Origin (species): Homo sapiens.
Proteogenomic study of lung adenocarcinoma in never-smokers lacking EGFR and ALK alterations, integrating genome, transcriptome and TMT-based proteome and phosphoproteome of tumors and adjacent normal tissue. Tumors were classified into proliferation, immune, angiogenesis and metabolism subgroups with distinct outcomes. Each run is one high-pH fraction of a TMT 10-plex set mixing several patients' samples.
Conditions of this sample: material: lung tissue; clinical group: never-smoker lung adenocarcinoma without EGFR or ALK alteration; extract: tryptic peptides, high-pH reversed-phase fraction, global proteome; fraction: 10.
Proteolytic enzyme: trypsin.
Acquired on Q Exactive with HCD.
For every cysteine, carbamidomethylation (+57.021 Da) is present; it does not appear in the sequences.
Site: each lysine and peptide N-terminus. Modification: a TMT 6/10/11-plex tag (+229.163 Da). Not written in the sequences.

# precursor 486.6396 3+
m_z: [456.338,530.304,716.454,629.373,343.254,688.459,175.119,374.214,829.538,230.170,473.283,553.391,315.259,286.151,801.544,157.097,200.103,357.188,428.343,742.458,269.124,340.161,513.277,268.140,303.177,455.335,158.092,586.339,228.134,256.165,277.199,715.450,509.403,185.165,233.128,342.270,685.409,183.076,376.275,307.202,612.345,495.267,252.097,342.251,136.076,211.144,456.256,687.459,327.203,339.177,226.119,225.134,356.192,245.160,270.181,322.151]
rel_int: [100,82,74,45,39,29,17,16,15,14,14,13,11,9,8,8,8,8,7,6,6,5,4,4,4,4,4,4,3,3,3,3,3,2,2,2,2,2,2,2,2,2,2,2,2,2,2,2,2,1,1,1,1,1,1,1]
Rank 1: LLPYIVGVAQR
Estimated probability: 99%
PTMs: only the fixed ones
Molecular formula: C66[13C]4H117N16[15N]O16
Calculated mass: 1456.8969 Da
Backbone bonds with an ion: 10 of 10
Source protein: Collagen alpha-3(VI) chain (COL6A3, P12111)
Position in protein: 415-425
Fragment assignments: {"136.076": "imm. Y", "157.097": "VG internal", "158.092": "y1-NH3", "175.119": "y1", "200.103": "AQ internal", "211.144": "LP internal", "228.134": "GVA internal", "230.170": "tag ion", "256.165": "VGV internal", "270.181": "IVG internal", "286.151": "y2-NH3", "303.177": "y2", "315.259": "a1", "327.203": "VGVA internal", "343.254": "b1", "356.192": "GVAQ internal", "357.188": "y3-NH3", "374.214": "y3", "428.343": "a2", "456.256": "y4-NH3", "456.338": "b2", "473.283": "y4", "513.277": "y5-NH3", "530.304": "y5", "553.391": "b3", "612.345": "y6-NH3", "629.373": "y6", "688.459": "a4", "716.454": "b4", "742.458": "y7", "801.544": "a5", "829.538": "b5"}